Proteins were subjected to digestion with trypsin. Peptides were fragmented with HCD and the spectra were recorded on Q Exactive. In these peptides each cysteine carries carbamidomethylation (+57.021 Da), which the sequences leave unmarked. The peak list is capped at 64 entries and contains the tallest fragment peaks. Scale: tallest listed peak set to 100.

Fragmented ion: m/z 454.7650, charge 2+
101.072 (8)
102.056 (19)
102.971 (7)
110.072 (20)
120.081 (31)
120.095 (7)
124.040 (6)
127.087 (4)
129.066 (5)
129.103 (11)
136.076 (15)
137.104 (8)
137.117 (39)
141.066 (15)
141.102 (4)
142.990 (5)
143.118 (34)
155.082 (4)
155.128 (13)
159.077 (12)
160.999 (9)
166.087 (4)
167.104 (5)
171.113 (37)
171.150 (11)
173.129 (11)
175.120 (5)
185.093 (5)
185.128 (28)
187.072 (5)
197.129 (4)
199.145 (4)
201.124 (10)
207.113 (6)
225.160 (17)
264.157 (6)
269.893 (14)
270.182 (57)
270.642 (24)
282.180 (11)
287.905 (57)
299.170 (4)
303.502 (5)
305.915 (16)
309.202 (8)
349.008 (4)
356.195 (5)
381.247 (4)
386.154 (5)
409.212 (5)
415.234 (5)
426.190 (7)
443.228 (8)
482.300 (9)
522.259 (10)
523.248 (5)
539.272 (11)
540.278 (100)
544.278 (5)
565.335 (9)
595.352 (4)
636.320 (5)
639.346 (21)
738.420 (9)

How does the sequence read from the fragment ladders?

The precursor at m/z 454.7650 with charge 2+ has a neutral mass of 907.515 Da.

The y series goes from the C-terminus, and its starting value is water plus a proton (19.018):
y1 185.128: +166.110 = R(+10.01)
y? 299.170: +114.042 = a mass that would fit N, or G + G
y? 356.195: +57.025 = G
y? 443.228: +87.033 = S
y? 540.278: +97.050 = P
y? 639.346: +99.068 = V
y? 738.420: +99.074 = V
MH+ - last y ion: 170.10 = a gap, perhaps A + V, or G + L/I

b-ion series, N-terminus onward, starting at 1.007 (a proton):
b2 171.113: +170.106 = a gap, perhaps A + V, or G + L/I
b3 270.182: +99.069 = V

What the steps support is {170.106}VVPSG{114.042}R(+10.01); they leave the rest open.

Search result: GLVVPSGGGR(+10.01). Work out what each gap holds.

GL accounts for the 170.106 gap (calc. 170.106).
GG accounts for the 114.042 gap (calc. 114.043).
Calculated mass 907.511 Da; observed 907.515 Da.

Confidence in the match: very high, 99%
What each peak is: 143.118 [a2+], 171.113 [b2+], 171.150 [int. VV-CO], 185.093 [int. PS], 185.128 [y1+], 197.129 [int. VP], 199.145 [int. VV], 270.182 [b3+], 270.642 [y6++], 299.170 [y3+], 356.195 [y4+], 443.228 [y5+], 523.248 [y6-NH3+], 540.278 [y6+], 639.346 [y7+], 738.420 [y8+]